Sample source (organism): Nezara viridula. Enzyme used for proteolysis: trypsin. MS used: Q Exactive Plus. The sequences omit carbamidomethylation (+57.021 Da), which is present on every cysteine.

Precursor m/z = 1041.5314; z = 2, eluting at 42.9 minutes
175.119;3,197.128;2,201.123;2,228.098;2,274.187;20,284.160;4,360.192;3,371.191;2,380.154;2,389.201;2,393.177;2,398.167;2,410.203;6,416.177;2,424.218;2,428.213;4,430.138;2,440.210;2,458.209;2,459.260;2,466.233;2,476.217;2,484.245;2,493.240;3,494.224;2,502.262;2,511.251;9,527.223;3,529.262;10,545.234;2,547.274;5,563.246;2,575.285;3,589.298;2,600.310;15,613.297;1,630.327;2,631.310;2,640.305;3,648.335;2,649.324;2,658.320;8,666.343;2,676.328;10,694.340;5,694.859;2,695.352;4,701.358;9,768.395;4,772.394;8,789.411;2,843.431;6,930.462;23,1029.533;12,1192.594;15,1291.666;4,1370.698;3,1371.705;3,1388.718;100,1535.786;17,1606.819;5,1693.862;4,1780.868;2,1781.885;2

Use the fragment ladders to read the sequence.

The precursor, m/z 1041.5314 with charge state 2+, has neutral mass 2081.048 Da.

y fragments, read from the C-terminus, starting with one water and one proton (19.018):
y1 175.119: +156.101 = R
y2 274.187: +99.068 = V
y 600.310: +326.123 = maybe Y + Y
y 701.358: +101.048 = T
y 772.394: +71.036 = A
y 843.431: +71.037 = A
y 930.462: +87.031 = S
y 1029.533: +99.071 = V
y 1192.594: +163.061 = Y
y 1291.666: +99.072 = V
y 1388.718: +97.052 = P
y 1535.786: +147.068 = F
y 1606.819: +71.033 = A
The gap from the last y ion to the whole peptide (MH+) is 475.24, which corresponds to a gap, not read here

b series read N-terminus first; origin at a proton (1.007):
b 389.201: +388.194 = a gap, not read here
b 547.274: +158.073 = possibly A + S, or G + T (order not shown)
b 694.340: +147.066 = F

b 389.201 plus y 1606.819 differs from the neutral mass plus two protons by 87.04 = S

Sequence with mass gaps: <gap 388.194>SAFPVYVSAAT<gap 326.123>VR.

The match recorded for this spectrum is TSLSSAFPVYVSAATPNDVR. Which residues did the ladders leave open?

TSLS weighs 388.196, for the gap of 388.194.
PND weighs 326.123, for the gap of 326.123.
The peptide's calculated mass is 2081.043 Da.

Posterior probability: 0.99
Peak annotations: 1388.718 [y13]; 930.462 [y9]; 274.187 [y2]; 1535.786 [y14]; 600.310 [y5]; 1192.594 [y11]; 1029.533 [y10]; 676.328 [b7-H2O]; 529.262 [b6-H2O]; 701.358 [y6]; 772.394 [y7]; 843.431 [y8]; 694.340 [b7]; 547.274 [b6]; 1606.819 [y15]; 1291.666 [y12]; 284.160 [b3-H2O]; 768.395 [y14^2+]; 175.119 [y1]; 360.192 [PVY internal]; 1371.705 [y13-H2O 13C]; 1370.698 [y13-H2O]; 389.201 [b4]; 666.343 [a7]; 694.859 [y13^2+]; 459.260 [PVYV internal]; 201.123 [SL internal]; 371.191 [b4-H2O]; 393.177 [SSAF internal]; 197.128 [PV internal]